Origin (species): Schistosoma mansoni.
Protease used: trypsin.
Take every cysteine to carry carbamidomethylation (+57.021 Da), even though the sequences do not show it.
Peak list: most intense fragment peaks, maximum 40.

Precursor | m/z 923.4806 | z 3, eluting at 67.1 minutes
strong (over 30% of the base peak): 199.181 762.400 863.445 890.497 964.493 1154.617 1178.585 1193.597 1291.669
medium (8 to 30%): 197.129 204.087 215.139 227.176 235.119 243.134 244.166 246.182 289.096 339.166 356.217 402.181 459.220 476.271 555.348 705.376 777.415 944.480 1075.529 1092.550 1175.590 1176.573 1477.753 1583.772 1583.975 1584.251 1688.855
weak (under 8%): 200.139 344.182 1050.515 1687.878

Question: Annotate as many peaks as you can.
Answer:
246.18 y2+
476.27 y4+
705.38 y6+
762.40 y7+
863.45 y8+
964.49 y9+
1092.55 y10+
1193.60 y11+
1477.75 y14+
777.42 b7+
890.50 b8+
1178.59 b10+
1291.67 b11+
344.18 y6-H2O++
1075.53 y10-NH3+
1175.59 y11-H2O+
1176.57 y11-NH3+
944.48 b17-H2O++
289.10 int(CQ)
402.18 int(ICQ)

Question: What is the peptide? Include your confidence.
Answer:
#1 KYSVLDAICQIGQVTQTTGTQTEVK (confidence 99%)

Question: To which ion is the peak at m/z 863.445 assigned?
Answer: m/z 863.445 corresponds to y8+, i.e. the last 8 residues (TGTQTEVK), charge 1+.

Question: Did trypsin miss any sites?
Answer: missed=1; after K1.